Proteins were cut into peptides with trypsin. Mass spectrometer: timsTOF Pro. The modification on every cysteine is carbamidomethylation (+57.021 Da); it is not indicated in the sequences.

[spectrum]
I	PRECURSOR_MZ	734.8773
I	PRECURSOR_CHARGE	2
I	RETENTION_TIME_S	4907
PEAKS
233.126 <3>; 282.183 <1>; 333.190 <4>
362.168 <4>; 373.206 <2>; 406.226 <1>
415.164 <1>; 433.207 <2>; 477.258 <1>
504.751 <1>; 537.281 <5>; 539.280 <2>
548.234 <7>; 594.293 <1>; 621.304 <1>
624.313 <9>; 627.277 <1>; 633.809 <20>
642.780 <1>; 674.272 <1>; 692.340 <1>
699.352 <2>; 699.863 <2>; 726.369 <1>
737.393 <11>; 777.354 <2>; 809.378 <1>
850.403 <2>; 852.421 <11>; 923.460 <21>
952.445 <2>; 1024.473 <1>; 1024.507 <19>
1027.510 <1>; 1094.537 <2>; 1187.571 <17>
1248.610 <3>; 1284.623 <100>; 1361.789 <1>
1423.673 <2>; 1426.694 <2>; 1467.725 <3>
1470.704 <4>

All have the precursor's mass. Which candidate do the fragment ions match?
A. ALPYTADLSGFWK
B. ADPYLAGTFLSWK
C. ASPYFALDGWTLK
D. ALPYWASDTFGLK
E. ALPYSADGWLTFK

A; ALPYTADLSGFWK. Ion types: b and y; matched: 12 for A, 2 for B, 1 for C, 6 for D and 6 for E.

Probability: 99%
Peak identities:
333.19	y2
537.28	y4
624.31	y5
737.39	y6
852.42	y7
923.46	y8
1024.51	y9
1187.57	y10
594.29	y10(2+)
1284.62	y11
699.35	y12(2+)
282.18	b3
633.81	y11-H2O(2+)
726.37	precursor-NH3(2+)
362.17	int PYT
433.21	int PYTA
548.23	int PYTAD